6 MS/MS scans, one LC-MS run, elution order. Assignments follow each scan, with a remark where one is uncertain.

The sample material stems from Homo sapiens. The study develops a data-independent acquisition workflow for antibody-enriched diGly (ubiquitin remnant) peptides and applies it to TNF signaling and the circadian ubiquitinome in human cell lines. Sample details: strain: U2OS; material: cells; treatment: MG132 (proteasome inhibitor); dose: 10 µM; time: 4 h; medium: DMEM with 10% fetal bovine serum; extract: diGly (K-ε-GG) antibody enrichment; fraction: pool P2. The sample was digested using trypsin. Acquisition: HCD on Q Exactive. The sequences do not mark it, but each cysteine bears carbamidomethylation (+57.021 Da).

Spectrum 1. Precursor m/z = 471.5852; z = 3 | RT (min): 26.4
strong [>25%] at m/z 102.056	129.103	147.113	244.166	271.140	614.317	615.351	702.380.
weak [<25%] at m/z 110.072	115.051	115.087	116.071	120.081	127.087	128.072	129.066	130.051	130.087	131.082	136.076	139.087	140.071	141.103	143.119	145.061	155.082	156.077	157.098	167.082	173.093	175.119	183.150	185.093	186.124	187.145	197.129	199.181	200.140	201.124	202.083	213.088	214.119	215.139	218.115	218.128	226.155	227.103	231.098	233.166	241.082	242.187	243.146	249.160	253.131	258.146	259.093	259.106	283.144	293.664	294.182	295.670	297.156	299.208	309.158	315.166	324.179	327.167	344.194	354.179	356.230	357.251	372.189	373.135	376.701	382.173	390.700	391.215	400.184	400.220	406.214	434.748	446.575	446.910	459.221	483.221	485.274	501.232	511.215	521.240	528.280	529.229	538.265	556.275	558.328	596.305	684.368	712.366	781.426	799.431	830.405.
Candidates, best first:
  LK[+114.0429]EEPSGSNLPK - 99%
Taxon: Homo sapiens
Interpreted peaks:
147.113 y1
244.166 y2
357.251 y3
558.328 y5
615.351 y6
702.380 y7
799.431 y8
400.220 y8++
356.230 b2
485.274 b3
614.317 b4
129.103 y1-H2O
130.087 y1-NH3
226.155 y2-H2O
684.368 y7-H2O
781.426 y8-H2O
391.215 y8-H2O++
596.305 b4-H2O
390.700 b6-H2O++
259.106 GSN internal
297.156 SNL-H2O internal
315.166 SNL internal
372.189 GSNL internal
483.221 K[+114.0429]EE-H2O internal
501.232 K[+114.0429]EE internal
556.275 PSGSNL internal
102.056 E immonium

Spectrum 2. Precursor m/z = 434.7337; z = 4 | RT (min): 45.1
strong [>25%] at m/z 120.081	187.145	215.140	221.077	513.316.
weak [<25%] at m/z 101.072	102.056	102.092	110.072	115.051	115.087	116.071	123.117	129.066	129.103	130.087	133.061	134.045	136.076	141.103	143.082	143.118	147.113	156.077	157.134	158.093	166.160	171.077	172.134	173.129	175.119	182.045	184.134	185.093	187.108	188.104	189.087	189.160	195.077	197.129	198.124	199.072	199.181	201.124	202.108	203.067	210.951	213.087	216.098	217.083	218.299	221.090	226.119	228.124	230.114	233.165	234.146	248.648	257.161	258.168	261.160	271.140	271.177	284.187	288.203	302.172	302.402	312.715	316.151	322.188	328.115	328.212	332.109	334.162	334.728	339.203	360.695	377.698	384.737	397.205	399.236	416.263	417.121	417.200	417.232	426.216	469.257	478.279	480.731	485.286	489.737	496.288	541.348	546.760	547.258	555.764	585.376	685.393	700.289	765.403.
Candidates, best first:
  NTGHK[+114.0429]IETDLPQIR - 99%
Taxon: Homo sapiens
Interpreted peaks:
175.119 y1
288.203 y2
416.263 y3
513.316 y4
257.161 y4++
216.098 b2
765.403 b6
555.764 b9++
158.093 y1-NH3
271.177 y2-NH3
399.236 y3-NH3
496.288 y4-NH3
248.648 y4-NH3++
199.072 b2-NH3
489.737 b8-NH3++
546.760 b9-H2O++
188.104 a2
339.203 LPQ internal
101.072 Q immonium
102.056 E immonium
110.072 H immonium
547.258 b9-H2O++ 13C

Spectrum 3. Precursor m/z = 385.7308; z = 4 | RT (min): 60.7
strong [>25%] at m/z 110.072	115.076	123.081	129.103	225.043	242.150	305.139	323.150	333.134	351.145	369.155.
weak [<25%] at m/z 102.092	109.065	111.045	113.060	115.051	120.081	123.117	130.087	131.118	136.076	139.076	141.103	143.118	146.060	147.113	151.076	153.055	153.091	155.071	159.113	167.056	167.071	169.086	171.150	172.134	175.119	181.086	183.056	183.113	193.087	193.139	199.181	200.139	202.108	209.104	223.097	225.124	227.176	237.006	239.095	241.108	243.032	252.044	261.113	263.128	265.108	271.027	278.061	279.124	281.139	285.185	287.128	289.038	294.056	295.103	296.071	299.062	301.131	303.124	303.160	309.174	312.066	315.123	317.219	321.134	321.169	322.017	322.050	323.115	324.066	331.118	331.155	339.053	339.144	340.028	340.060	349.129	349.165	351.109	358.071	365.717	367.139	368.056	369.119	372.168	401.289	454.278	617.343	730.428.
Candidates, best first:
  LQVK[+114.0429]NILYHAVK - 45%
  LQVK[+114.0429]NIIYHAVK - 45%
Leucine and isoleucine cannot be told apart here.
Interpreted peaks, assuming the first:
147.113 y1
317.219 y3
159.113 y3++
454.278 y4
617.343 y5
309.174 y5++
730.428 y6
365.717 y6++
242.150 b2
129.103 y1-H2O
130.087 y1-NH3
225.124 b2-NH3
110.072 H immonium
136.076 Y immonium

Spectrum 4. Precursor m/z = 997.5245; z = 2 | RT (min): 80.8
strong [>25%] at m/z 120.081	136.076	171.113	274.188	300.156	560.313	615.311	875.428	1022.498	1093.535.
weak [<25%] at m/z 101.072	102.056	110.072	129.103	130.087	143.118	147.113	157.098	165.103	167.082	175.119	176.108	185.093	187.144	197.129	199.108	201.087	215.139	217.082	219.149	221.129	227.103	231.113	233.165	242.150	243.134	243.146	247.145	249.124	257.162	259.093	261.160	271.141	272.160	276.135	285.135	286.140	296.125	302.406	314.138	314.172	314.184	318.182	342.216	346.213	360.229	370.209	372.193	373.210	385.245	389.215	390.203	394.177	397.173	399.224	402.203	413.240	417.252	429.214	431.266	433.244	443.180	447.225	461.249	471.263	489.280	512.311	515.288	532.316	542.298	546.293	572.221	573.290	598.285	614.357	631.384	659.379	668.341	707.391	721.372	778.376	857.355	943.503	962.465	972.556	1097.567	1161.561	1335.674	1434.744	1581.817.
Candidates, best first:
  VAEIFVK[+114.0429]AFPYPEDVR - 99%
Taxon: Homo sapiens
Interpreted peaks:
175.119 y1
274.188 y2
389.215 y3
615.311 y5
778.376 y6
875.428 y7
1022.498 y8
1093.535 y9
1335.674 y10
668.341 y10++
1434.744 y11
1581.817 y12
171.113 b2
300.156 b3
413.240 b4
560.313 b5
659.379 b6
972.556 b8
257.162 y2-NH3
372.193 y3-NH3
598.285 y5-NH3
542.298 b5-H2O
143.118 a2
272.160 a3
385.245 a4
532.316 a5
631.384 a6
199.108 PE-CO internal
201.087 AE internal
215.139 EI-CO internal
219.149 FV-CO internal
227.103 PE internal
233.165 IF-CO internal
243.134 EI internal
247.145 FV internal
261.160 IF internal
314.172 AEI internal
314.184 K[+114.0429]A internal
342.216 VK[+114.0429] internal
360.229 IFV internal
390.203 EIF internal
461.249 K[+114.0429]AF internal
489.280 FVK[+114.0429] internal
102.056 E immonium
120.081 F immonium
136.076 Y immonium

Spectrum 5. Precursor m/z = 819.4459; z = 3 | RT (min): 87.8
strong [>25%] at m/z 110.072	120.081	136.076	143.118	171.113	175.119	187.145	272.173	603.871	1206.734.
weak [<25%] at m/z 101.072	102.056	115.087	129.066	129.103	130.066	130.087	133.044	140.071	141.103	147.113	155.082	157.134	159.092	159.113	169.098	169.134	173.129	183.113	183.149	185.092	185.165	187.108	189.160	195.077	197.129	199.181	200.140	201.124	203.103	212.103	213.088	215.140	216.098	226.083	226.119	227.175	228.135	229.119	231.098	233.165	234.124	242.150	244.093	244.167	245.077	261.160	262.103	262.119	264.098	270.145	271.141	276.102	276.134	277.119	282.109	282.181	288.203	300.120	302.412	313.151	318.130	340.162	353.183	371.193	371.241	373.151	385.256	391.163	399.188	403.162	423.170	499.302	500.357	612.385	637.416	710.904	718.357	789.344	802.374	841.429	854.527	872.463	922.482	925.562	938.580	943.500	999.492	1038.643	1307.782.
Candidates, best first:
  ETSVENFLGATTPALAK[+114.0429]LQVPR - 99%
Taxon: Homo sapiens
Interpreted peaks:
175.119 y1
272.173 y2
371.241 y3
499.302 y4
612.385 y5
854.527 y6
925.562 y7
1038.643 y8
1206.734 y10
603.871 y10++
1307.782 y11
231.098 b2
318.130 b3
213.088 b2-H2O
300.120 b3-H2O
399.188 b4-H2O
789.344 b7-H2O
102.056 a1
203.103 a2
242.150 LGA internal
270.145 TPA internal
282.181 PAL internal
371.193 ATTP internal
373.151 ENF-H2O internal
391.163 ENF internal
101.072 Q immonium
120.081 F immonium

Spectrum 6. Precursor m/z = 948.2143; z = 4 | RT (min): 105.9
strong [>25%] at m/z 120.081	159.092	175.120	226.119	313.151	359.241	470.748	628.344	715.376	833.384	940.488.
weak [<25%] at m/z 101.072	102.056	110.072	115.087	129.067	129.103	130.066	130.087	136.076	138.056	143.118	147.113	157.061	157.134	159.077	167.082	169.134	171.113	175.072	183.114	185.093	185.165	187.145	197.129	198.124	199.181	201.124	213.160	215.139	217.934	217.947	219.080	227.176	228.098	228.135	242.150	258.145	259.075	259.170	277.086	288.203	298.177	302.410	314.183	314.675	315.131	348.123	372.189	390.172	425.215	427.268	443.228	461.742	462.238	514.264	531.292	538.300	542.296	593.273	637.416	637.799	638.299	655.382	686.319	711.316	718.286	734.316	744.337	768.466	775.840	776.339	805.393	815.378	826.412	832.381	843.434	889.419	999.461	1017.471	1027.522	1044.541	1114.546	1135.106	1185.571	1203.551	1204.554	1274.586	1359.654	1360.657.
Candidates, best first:
  VPTWSDFPSWAM[+15.9949]ELLVEK[+114.0429]AISSASSPQSPGDALR - 99%
Taxon: Homo sapiens
Interpreted peaks:
175.120 y1
288.203 y2
359.241 y3
531.292 y5
628.344 y6
314.675 y6++
715.376 y7
843.434 y8
940.488 y9
470.748 y9++
1027.522 y10
514.264 y10++
1114.546 y11
1359.654 y14
197.129 b2
298.177 b3
686.319 b6
833.384 b7
1017.471 b9
1203.551 b10
1274.586 b11
826.412 y8-NH3
461.742 y9-H2O++
462.238 y9-NH3++
815.378 b7-H2O
999.461 b9-H2O
169.134 a2
805.393 a7
157.061 SS-H2O internal
159.077 SA internal
167.082 PS-H2O internal
175.072 SS internal
183.114 IS-H2O internal
185.093 PS internal
185.165 LV-CO internal
198.124 PQ-CO internal
199.181 LL-CO internal
201.124 IS internal
213.160 LV internal
219.080 AM[+15.9949] internal
226.119 PQ internal
227.176 LL internal
259.075 M[+15.9949]E-H2O internal
277.086 M[+15.9949]E internal
313.151 SPQ internal
314.183 K[+114.0429]A internal
348.123 AM[+15.9949]E internal
372.189 EK[+114.0429] internal
390.172 M[+15.9949]EL internal
425.215 EK[+114.0429]A-H2O internal
427.268 K[+114.0429]AI internal
443.228 EK[+114.0429]A internal
542.296 VEK[+114.0429]A internal
718.286 PSWAM[+15.9949]E internal
734.316 PTWSDF internal
101.072 Q immonium
102.056 E immonium
120.081 F immonium
159.092 W immonium
1204.554 b10 13C
1360.657 y14 13C